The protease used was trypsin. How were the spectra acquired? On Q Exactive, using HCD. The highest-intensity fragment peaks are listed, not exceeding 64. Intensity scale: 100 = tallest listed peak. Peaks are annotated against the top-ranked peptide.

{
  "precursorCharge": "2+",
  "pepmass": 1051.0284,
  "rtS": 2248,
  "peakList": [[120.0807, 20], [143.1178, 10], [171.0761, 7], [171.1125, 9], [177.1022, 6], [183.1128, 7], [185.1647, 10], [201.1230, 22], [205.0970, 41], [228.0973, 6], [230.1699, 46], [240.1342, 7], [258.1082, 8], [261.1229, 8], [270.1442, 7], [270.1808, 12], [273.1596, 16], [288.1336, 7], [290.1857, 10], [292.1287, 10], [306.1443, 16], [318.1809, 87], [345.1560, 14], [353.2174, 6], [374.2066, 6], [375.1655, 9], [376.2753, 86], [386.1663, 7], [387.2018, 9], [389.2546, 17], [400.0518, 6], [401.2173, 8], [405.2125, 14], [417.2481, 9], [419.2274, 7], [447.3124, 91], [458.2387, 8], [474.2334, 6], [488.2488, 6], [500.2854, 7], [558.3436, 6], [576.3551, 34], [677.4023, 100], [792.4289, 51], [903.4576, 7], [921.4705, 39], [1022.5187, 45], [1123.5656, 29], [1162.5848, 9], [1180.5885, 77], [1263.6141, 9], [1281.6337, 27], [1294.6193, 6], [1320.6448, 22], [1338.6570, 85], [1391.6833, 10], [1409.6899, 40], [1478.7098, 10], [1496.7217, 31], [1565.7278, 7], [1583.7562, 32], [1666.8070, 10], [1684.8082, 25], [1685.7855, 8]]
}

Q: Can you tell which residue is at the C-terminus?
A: K = lysine.

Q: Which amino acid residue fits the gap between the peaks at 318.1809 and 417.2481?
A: Between the peaks lies a gap of 99.0672, matching valine (V), for which the residue mass is 99.0684.

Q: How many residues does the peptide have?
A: 19 amino acid residues.

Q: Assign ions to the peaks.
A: 376.28 = y1, 447.31 = y2, 576.36 = y3, 677.40 = y4, 792.43 = y5, 1022.52 = y7, 1123.57 = y8, 1281.63 = y10, 1338.66 = y11, 1409.69 = y12, 1496.72 = y13, 1583.76 = y14, 1684.81 = y15, 205.10 = b2, 318.18 = b3, 417.25 = b4, 921.47 = b10, 1180.59 = b13, 558.34 = y3-H2O, 1263.61 = y10-H2O, 1320.64 = y11-H2O, 1391.68 = y12-H2O, 1478.71 = y13-H2O, 1666.81 = y15-H2O, 500.29 = b5-H2O, 903.46 = b10-H2O, 177.10 = a2, 290.19 = a3, 389.25 = a4, 143.12 = int. GI-CO, 171.11 = int. GI, 183.11 = int. VT-H2O, 201.12 = int. VT, 270.18 = int. GIV, 120.08 = immonium F, 230.17 = tag ion

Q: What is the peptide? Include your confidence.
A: FGIVTSSAGTGTTEDTEAK(tmt)
Confidence: 99%

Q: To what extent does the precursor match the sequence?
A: The calculated m/z comes out at 1051.0286, for an error of -0.1 ppm.